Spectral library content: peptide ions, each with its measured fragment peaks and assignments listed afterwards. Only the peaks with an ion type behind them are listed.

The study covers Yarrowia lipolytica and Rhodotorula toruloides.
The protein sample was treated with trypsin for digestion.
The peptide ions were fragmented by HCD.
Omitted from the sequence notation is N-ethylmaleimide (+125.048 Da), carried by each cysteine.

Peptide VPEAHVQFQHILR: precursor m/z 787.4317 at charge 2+
<peaks>
(737.9007, 100) [y12²⁺]
(941.5320, 68) [y7]
(1040.6005, 65) [y8]
(624.8497, 48) [y10²⁺]
(1177.6622, 33) [y9]
(534.2679, 31) [b5]
(778.4264, 29) [parent-H2O²⁺]
(589.3342, 21) [y9²⁺]
(175.1185, 19) [y1]
(813.4742, 19) [y6]
(506.2721, 17) [a5]
(633.3413, 17) [b6]
(666.4116, 14) [y5]
(1248.6896, 13) [y10]
(1377.7480, 13) [y11]
(110.0710, 12) [imm H]
(689.3778, 11) [y11²⁺]
(924.5011, 11) [y7-NH3]
(435.1990, 10) [PEAH internal]
(298.1404, 9) [PEA internal]
(288.2034, 9) [y2]
(605.3391, 9) [a6]
(1286.6660, 9) [b11]
(538.3449, 9) [y4]
(120.0804, 9) [imm F]
(397.2106, 8) [b4]
(197.1268, 8) [b2]
(308.1594, 7) [b3-H2O]
</peaks>
Certainty: firm